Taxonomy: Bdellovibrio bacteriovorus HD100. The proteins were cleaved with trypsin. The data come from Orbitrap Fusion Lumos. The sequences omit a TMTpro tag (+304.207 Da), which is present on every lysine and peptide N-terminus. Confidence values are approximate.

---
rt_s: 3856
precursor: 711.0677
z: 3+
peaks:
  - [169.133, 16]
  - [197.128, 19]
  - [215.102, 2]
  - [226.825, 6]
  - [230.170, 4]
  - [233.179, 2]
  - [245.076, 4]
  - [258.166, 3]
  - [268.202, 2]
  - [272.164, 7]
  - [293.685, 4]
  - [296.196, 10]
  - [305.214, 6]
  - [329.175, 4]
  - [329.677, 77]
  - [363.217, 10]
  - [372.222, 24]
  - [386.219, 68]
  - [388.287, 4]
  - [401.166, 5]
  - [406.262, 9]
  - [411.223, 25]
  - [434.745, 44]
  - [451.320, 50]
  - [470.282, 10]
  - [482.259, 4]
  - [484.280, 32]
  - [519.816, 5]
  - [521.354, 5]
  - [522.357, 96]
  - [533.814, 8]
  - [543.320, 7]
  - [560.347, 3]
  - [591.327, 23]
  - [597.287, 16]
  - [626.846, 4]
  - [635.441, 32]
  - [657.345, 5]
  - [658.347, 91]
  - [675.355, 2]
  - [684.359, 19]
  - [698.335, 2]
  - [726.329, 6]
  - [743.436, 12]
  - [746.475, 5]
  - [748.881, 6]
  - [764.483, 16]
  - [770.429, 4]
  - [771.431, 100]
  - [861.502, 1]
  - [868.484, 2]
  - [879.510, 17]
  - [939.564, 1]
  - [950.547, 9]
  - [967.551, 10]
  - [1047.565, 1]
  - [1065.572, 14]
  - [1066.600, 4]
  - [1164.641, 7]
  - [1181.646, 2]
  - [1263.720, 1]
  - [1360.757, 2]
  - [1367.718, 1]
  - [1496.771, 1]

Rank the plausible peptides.
THDIPVVDADEIAK
P(correct): 99%

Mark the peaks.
{"169.133": "int. PV-28", "197.128": "int. PV", "215.102": "int. VD", "245.076": "int. DE", "272.164": "b2^2", "296.196": "int. PVV", "305.214": "intact tag", "329.677": "b3^2", "386.219": "b4^2", "401.166": "int. VDAD", "406.262": "b1", "411.223": "int. PVVD", "434.745": "b5^2", "451.320": "y1", "482.259": "int. PVVDA", "484.280": "b6^2", "522.357": "y2", "533.814": "b7^2", "543.320": "b2", "591.327": "b8^2", "597.287": "int. PVVDAD", "626.846": "b9^2", "635.441": "y3", "658.347": "b3", "675.355": "b10-18^2", "684.359": "b10^2", "743.436": "a4", "746.475": "y4-18", "748.881": "b11^2", "764.483": "y4", "771.431": "b4", "861.502": "y5-18", "868.484": "b5", "879.510": "y5", "939.564": "a6", "950.547": "y6", "967.551": "b6", "1047.565": "y7-18", "1065.572": "y7", "1164.641": "y8", "1181.646": "b8", "1263.720": "y9", "1360.757": "y10", "1367.718": "b10"}

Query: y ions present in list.
y1, y2, y3, y4, y5, y6, y7, y8, y9 and y10.

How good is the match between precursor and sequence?
We calculate m/z 711.0679, so the error is -0.2 ppm.

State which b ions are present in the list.
b1, b2, b3, b4, b5, b6, b7, b8, b9, b10 and b11.

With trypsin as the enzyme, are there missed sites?
Zero missed sites.